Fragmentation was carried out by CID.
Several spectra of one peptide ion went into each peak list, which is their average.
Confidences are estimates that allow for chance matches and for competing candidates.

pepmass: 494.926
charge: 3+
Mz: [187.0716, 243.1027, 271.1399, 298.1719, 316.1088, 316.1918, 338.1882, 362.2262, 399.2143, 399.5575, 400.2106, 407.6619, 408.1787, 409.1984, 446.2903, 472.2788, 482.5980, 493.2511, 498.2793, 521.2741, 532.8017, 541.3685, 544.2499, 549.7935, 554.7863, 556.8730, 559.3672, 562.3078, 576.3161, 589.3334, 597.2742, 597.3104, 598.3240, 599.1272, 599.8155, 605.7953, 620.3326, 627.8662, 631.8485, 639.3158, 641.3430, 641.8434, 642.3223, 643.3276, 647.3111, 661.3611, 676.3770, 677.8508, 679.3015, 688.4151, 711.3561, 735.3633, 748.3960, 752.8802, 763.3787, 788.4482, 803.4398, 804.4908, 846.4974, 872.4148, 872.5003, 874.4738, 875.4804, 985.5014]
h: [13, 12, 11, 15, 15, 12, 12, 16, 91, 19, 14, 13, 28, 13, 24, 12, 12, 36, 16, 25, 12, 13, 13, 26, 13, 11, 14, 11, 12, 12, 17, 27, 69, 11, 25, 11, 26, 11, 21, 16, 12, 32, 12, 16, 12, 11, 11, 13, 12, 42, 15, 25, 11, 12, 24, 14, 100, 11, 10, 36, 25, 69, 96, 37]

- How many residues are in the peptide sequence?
  Length: 13 residues.

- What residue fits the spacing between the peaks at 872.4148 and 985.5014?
  Gap of 113.0866 observed, consistent with residue mass 113.0841 for leucine or isoleucine (L/I).

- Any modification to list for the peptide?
  Yes, the following: carbamidomethylation on C12.

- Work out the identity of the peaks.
  y3+ +TC(cam)K (408.1787), y4+ +I (521.2741), y5+ +V (620.3326), y6+ +D (735.3633), y7+ +H (872.4148), y8+ +L (985.5014), y8++ (493.2511), y9++ +L (549.7935), y10++ +P (598.3240), y10+++ (399.2143), y11++ +S (641.8434), b7+ (748.3960), y10-H2O++ (589.3334), int(SPL) (298.1719)

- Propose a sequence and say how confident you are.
  1. EASPLLHDVITC(cam)K	99%